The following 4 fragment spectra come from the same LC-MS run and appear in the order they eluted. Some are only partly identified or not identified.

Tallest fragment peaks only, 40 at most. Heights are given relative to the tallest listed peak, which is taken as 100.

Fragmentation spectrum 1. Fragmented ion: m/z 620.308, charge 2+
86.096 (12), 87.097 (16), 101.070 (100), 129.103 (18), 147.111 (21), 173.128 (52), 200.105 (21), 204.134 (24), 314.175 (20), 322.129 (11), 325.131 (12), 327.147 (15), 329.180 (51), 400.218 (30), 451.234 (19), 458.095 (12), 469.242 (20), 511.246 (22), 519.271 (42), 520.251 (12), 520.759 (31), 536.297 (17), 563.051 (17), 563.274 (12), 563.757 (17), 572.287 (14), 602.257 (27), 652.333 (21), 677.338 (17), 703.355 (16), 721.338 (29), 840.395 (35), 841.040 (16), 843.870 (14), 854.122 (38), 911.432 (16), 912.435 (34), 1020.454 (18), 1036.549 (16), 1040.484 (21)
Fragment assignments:
mz,ion
101.070,Imm-Q
173.128,a2
329.180,b3
519.271,y4
840.395,y7
400.218,b4
721.338,b7
511.246,y9-H2O(2+)
677.338,y6
911.432,y8
563.274,b5
520.251,y9(2+)
86.096,Imm-L/I
Plausible peptides:
1. SLQAYASLC[+57.0215]AR - high, 98%
PTMs: carbamidomethylation on C9 | Chemical formula: C52H86N16O17S | Backbone bonds with an ion: 5 of 10

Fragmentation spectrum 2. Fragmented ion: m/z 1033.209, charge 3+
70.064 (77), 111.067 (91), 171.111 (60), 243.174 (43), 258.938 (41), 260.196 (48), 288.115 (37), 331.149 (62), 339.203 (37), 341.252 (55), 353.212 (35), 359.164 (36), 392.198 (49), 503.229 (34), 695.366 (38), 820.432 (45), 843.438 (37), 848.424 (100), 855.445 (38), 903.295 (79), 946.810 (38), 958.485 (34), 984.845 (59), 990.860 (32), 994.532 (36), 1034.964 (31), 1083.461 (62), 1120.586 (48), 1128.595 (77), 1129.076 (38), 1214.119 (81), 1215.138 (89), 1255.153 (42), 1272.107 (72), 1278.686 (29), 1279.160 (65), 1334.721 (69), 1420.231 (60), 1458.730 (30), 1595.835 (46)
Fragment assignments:
mz,ion
1214.119,y23(2+)
70.064,Imm-P
1272.107,b24(2+)
1334.721,y25(2+)
331.149,b3
171.111,b2
341.252,y3-H2O
260.196,y2
1595.835,y14
820.432,b16(2+)
243.174,y2-NH3
695.366,b14(2+)
843.438,b8
958.485,b18(2+)
1458.730,y13
Plausible peptides:
1. AVC[+57.0215]VLKGDGPVHGVIHFEQQQEGGPVVLK - fairly high, 90%
PTMs: carbamidomethylation on C3 | Chemical formula: C138H221N39O40S | Backbone bonds with an ion: 11 of 28

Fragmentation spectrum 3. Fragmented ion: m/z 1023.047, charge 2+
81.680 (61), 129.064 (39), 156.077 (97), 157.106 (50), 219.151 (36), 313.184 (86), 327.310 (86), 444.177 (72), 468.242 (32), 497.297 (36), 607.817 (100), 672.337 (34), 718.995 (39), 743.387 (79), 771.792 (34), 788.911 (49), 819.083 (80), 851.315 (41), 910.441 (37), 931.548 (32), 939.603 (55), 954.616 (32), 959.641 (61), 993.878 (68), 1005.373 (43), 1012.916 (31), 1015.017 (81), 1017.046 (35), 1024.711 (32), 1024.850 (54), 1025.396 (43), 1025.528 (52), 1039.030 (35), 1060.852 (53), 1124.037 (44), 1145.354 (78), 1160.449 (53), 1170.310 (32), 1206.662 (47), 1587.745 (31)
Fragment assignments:
mz,ion
313.184,b4
1206.662,y10
129.064,b2
931.548,y8
Plausible peptides:
1. AGLAGSREPQFVYPNIIGR - low, 60%
2. none of these - low, 40%

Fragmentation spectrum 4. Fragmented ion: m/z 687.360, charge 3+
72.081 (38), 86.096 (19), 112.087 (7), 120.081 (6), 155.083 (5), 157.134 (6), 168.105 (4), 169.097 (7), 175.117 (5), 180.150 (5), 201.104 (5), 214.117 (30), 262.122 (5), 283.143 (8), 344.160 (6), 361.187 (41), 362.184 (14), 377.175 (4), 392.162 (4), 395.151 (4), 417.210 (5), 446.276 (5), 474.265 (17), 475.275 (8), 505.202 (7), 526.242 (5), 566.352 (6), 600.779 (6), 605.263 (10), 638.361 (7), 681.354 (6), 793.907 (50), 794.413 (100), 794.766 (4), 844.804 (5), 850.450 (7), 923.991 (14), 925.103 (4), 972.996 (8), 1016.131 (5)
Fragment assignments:
mz,ion
793.907,y14(2+)
361.187,b3
72.081,Imm-V
214.117,b2
86.096,Imm-L/I
474.265,b4
923.991,y16(2+)
112.087,Imm-R-NH3
638.361,int(PGLRVD)
850.450,y15(2+)
681.354,parent-H2O(3+)
120.081,Imm-F
344.160,b3-NH3
446.276,a4
175.117,y1
Plausible peptides:
1. VNFIPGLRVDGMDVLC[+57.0215]VR - low, 60%
2. none of these - low, 40%

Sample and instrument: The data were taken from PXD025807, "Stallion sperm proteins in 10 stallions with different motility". The sample comes from Equus caballus. Conditions of this sample: material: spermatozoa; method: reversed-phase UHPLC, positive ESI, Q-TOF, auto MS/MS, label-free. Proteins were cut into peptides with trypsin. The technique used to fragment the peptides was CID.